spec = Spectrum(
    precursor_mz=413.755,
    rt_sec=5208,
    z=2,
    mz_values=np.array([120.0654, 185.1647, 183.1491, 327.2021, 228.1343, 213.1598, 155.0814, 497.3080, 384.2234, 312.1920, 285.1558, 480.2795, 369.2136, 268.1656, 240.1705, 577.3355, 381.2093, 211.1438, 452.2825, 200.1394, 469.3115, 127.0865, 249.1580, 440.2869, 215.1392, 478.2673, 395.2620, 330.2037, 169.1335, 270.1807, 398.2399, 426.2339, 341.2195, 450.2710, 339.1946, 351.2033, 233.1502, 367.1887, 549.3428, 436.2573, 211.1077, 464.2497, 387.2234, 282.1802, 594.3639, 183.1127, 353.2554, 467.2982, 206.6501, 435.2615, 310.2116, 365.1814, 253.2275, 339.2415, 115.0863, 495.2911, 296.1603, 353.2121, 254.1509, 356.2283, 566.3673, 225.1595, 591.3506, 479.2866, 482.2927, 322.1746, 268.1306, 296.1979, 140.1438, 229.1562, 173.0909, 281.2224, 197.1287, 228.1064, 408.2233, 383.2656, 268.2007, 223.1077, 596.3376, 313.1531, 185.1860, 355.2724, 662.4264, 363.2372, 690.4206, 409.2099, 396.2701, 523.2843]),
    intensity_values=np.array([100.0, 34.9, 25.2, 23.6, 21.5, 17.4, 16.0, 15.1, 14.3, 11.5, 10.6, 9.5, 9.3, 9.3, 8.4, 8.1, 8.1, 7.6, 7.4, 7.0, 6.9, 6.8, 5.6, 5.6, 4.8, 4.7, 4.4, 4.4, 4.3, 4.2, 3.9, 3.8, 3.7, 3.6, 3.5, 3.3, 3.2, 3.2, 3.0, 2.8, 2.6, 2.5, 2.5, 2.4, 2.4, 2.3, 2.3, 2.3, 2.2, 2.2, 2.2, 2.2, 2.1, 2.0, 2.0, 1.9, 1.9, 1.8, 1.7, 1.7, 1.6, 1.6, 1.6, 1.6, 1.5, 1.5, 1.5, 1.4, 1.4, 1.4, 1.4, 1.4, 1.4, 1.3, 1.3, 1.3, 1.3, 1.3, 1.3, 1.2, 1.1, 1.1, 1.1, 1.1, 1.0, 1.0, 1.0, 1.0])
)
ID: VLNLGPIT (99%)
Calculated mass: 825.4960 Da | Share of listed intensity explained: 71% | Taxon: Homo sapiens | Neutral mass: 825.495 Da | Termini: one end was not made by the enzyme | Order not fixed by the main ion series: V1-L2
Peaks accounted for: y1 = 120.0654, a2 = 185.1647, int PI-CO = 183.1491, b3 = 327.2021, int LN = 228.1343, b2 = 213.1598, int GP = 155.0814, b5 = 497.3080, y3-H2O = 312.1920, int NLG = 285.1558, b5-NH3 = 480.2795, y4-H2O = 369.2136, int LGP = 268.1656, b6-NH3 = 577.3355, int PI = 211.1438, int LN-CO = 200.1394, a5 = 469.3115, int GP-CO = 127.0865, b4 = 440.2869, y2-H2O = 215.1392, y3 = 330.2037, int LNLG = 398.2399, int LNL = 341.2195, y2 = 233.1502, y4 = 387.2234, b6 = 594.3639, a6 = 566.3673, y5-H2O = 482.2927, y6-H2O = 596.3376, b7-NH3 = 690.4206

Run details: The sample under study is from Homo sapiens. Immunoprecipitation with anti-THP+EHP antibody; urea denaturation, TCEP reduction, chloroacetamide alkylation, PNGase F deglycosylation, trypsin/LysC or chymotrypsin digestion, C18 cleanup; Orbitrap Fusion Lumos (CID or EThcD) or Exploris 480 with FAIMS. The sample: material: urine; method: Orbitrap Exploris 480, FAIMS 3 compensation voltages, 180 min gradient. Protease used: trypsin. Acquired with HCD fragmentation.